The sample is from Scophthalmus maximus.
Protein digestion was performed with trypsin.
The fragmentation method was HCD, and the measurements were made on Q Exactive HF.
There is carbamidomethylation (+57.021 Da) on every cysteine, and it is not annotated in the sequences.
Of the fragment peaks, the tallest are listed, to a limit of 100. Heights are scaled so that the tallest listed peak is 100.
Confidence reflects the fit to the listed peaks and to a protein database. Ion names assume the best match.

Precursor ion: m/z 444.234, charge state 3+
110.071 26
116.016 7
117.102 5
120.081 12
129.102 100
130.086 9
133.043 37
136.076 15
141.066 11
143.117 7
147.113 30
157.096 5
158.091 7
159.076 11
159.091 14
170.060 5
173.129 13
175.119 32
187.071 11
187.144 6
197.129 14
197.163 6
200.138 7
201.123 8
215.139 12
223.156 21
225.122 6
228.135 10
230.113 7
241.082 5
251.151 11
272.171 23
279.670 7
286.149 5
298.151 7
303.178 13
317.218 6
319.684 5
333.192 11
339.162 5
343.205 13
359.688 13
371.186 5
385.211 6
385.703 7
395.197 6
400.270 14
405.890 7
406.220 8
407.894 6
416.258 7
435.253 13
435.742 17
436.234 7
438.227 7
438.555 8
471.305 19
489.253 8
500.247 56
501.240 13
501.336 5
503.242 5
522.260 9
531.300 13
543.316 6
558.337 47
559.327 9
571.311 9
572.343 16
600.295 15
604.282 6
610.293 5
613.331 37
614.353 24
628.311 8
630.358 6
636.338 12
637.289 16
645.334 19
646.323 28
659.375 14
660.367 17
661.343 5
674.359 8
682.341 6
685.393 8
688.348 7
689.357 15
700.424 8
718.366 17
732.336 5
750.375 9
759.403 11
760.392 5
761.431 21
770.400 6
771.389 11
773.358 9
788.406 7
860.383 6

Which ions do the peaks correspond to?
[(500.247, "b4"), (558.337, "y5"), (613.331, "b5"), (133.043, "immonium C(cam)"), (175.119, "y1"), (272.171, "y2"), (471.305, "y4"), (718.366, "y6"), (400.270, "y3"), (359.688, "y6^2+"), (773.358, "b6"), (438.555, "precursor-NH3^3+"), (405.890, "y10^3+"), (438.227, "precursor-H2O^3+"), (279.670, "y5^2+"), (158.091, "y1-NH3"), (860.383, "b7")]

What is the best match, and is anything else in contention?
DRLDICSAKPR (prob. 99%)